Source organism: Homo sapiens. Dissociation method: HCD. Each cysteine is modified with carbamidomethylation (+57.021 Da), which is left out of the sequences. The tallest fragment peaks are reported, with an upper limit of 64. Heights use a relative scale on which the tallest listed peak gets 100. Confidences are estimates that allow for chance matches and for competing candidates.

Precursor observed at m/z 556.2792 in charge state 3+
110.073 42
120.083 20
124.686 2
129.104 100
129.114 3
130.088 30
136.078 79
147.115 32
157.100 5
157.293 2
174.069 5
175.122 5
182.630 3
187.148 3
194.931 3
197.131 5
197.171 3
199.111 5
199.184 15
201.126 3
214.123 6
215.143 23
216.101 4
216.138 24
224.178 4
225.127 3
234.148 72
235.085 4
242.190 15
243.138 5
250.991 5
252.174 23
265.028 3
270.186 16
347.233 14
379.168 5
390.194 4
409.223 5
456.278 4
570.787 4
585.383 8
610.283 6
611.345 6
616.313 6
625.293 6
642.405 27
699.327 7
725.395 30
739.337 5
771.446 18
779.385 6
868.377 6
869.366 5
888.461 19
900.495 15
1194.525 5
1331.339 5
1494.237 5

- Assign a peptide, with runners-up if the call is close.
  RLEENHYNTYISK (confidence 99%)

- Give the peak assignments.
  147.115 -> y1, 234.148 -> y2, 347.233 -> y3, 611.345 -> y5, 725.395 -> y6, 888.461 -> y7, 699.327 -> y11++, 779.385 -> b6, 390.194 -> b6++, 129.104 -> y1-H2O, 130.088 -> y1-NH3, 216.138 -> y2-H2O, 625.293 -> b5-NH3, 129.114 -> a1, 201.126 -> internal IS, 215.143 -> internal LE-CO, 216.101 -> internal NT, 225.127 -> internal LE-H2O, 243.138 -> internal LE, 379.168 -> internal YNT, 110.073 -> immonium H, 136.078 -> immonium Y